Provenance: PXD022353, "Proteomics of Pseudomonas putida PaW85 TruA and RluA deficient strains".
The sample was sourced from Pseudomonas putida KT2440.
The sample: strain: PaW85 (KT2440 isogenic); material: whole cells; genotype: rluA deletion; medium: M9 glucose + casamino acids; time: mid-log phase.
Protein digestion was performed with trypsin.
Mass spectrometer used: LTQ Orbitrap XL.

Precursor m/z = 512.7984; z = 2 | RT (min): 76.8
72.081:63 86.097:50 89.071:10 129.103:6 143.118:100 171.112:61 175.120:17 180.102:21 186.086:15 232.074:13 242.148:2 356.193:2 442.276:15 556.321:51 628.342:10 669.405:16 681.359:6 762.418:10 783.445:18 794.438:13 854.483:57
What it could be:
- AVANINGPIR [0.99]
PTMs: none
Chemical formula: C44H77N15O13
Intensity explained: 84%
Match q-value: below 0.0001
Organism: Pseudomonas putida
Matched peaks: 72.08 [V immonium], 86.10 [L/I immonium], 143.12 [a2], 171.11 [b2], 175.12 [y1], 186.09 [int AN], 242.15 [b3], 356.19 [b4], 442.28 [y4], 556.32 [y5], 669.41 [y6], 783.45 [y7], 854.48 [y8]